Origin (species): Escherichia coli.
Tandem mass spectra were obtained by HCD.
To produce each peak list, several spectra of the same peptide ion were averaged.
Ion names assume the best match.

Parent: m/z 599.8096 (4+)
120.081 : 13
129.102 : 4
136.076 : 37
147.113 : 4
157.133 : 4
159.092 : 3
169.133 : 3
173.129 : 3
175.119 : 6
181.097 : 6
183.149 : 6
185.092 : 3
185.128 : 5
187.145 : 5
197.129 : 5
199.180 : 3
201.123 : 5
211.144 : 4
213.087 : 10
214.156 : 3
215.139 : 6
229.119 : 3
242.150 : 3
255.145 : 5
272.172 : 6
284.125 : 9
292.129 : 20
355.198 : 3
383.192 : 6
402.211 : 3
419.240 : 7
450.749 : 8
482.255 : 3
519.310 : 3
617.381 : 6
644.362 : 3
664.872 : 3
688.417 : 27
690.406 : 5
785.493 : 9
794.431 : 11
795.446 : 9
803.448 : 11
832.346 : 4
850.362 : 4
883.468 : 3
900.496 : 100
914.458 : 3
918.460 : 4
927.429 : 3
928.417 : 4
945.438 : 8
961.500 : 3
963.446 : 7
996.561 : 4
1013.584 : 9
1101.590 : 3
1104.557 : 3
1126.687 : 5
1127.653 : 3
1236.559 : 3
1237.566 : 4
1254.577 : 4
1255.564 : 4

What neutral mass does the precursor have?
Multiplying (m/z − 1.00728) by 4 gives a neutral mass of 2395.209 Da.

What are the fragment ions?
175.119 y1 +R
272.172 y2 +P
419.240 y3 +F
617.381 y5 +VV
688.417 y6 +A
803.448 y7 +D
900.496 y8 +P
450.749 y8++
1013.584 y9 +L
1126.687 y10 +L
215.139 b2 +LT
255.145 y2-NH3
883.468 y8-NH3
996.561 y9-NH3
197.129 b2-H2O
187.145 a2
173.129 int. SI-CO
183.149 int. LP-CO
185.092 int. PD-CO
201.123 int. SI
211.144 int. LP
213.087 int. PD
214.156 int. QL-CO
242.150 int. QL
284.125 int. PDA
292.129 int. YQ
383.192 int. PDAV
482.255 int. PDAVV
120.081 immonium F
136.076 immonium Y

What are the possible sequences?
LTM[Oxidation]STDNSIYQLLPDAVVFPR
Estimated confidence: 0.99

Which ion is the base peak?
At m/z 900.496 the ion is y8, which denotes the last 8 residues (PDAVVFPR), charge 1+.

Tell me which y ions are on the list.
y1, y2, y3, y5, y6, y7, y8, y9 and y10.

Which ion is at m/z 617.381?
The peak at m/z 617.381 comes from y5, that is, the last 5 residues (VVFPR), charge 1+.

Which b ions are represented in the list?
b2.